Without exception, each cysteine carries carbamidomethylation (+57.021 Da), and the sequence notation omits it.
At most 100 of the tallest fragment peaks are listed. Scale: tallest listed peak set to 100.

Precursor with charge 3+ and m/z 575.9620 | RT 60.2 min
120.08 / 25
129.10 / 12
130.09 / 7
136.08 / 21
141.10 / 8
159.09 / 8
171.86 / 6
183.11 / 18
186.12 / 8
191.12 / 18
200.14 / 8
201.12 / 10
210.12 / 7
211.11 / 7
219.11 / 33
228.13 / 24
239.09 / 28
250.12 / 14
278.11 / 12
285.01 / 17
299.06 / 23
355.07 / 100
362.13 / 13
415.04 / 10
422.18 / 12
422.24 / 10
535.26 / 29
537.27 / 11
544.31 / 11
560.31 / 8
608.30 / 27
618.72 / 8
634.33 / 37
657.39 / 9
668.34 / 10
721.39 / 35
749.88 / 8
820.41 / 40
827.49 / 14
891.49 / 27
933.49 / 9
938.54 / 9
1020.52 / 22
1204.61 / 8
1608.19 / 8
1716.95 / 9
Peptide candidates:
1. INYSEVEGIIADM[Oxidation]KK (0.99)
PTMs: oxidation on M13; Elemental formula: C75H124N18O26S; Theoretical neutral mass: 1724.8655 Da; Bond coverage: 9 of 14
Peak identities: 129.10 (y1-H2O); 130.09 (y1-NH3); 136.08 (imm(Y)); 200.14 (a2); 210.12 (b2-H2O); 211.11 (b2-NH3); 228.13 (b2); 422.24 (y3); 537.27 (y4); 544.31 (y5-CH4SO); 560.31 (y10++); 608.30 (y5); 657.39 (y6-CH4SO); 668.34 (y12++); 721.39 (y6); 749.88 (y13++); 827.49 (y8-CH4SO); 891.49 (y8); 1020.52 (y9)

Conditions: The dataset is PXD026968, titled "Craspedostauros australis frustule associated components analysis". Organism(s): Craspedostauros australis. Recorded for this sample: material: frustule (cell wall) extract. Protease: trypsin. The mass spectrometer used for acquisition was Q Exactive HF.